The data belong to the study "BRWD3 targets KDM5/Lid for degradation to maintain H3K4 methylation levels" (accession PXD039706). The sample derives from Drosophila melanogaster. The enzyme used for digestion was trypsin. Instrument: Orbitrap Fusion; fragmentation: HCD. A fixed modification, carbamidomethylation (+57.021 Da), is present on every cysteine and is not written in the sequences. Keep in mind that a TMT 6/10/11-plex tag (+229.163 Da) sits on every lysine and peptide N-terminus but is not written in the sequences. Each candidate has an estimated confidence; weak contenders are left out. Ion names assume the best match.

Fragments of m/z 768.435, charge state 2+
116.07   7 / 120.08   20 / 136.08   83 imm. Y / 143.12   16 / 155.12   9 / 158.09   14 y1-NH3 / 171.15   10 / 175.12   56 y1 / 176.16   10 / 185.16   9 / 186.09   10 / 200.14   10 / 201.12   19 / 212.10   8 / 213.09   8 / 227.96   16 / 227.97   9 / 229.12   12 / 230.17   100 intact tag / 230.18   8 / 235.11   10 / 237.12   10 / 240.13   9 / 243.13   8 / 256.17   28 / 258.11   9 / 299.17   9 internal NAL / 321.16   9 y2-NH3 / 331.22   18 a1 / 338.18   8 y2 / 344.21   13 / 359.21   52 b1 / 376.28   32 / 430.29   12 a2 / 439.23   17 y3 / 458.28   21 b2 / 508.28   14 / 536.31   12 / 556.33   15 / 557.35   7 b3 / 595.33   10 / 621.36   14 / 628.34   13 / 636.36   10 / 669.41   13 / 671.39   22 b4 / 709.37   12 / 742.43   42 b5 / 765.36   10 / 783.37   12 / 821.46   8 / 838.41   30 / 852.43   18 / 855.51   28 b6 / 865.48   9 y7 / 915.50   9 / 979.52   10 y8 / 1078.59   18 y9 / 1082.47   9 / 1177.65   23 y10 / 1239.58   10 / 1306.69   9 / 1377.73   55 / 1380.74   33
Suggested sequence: EVVNALIETYR (very strong, 99%)
Mods: only the fixed ones; Formula: C66[13C]4H115N16[15N]O21; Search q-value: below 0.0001; Organism: Drosophila melanogaster; Observed mass: 1534.855 Da; Stretches of unproven order: I7-E8